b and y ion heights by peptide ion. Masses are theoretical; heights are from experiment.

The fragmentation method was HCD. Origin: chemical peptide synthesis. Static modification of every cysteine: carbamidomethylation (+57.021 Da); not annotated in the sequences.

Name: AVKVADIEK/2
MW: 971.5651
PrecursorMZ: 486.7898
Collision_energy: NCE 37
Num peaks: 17
147.113 45 y1
171.113 22 b2
276.155 39 y2
292.674 1 b6^2+
299.208 9 b3
389.239 37 y3
398.276 17 b4
401.737 29 y7^2+
451.271 5 y8^2+
469.313 4 b5
504.266 20 y4
575.304 79 y5
584.340 12 b6
674.372 100 y6
697.424 3 b7
802.467 60 y7
901.535 2 y8

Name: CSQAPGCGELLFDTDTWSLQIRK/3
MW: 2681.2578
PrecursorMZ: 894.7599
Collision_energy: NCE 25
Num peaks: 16
248.070 7 b2
376.129 25 b3
447.166 39 b4
544.357 1 y4
624.341 1 y10^2+
681.854 1 y11^2+
755.388 4 y12^2+
961.505 4 y16^2+
1031.600 2 y8
1070.031 7 y18^2+
1118.557 100 y19^2+
1154.076 19 y20^2+
1218.105 5 y21^2+
1247.674 4 y10
1362.701 3 y11
1509.770 2 y12

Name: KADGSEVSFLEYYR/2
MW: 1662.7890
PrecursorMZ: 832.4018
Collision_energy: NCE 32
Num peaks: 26
175.119 34 y1
200.139 20 b2
315.166 42 b3
338.182 13 y2
372.188 6 b4
459.220 11 b5
501.246 40 y3
582.283 1 b11^2+
588.262 16 b6
630.288 24 y4
687.331 18 b7
743.372 23 y5
774.363 6 b8
890.441 31 y6
921.431 6 b9
977.473 100 y7
1034.515 5 b10
1076.541 49 y8
1163.558 7 b11
1205.584 28 y9
1292.616 22 y10
1326.621 3 b12
1349.637 59 y11
1464.664 63 y12
1489.685 1 b13
1535.701 56 y13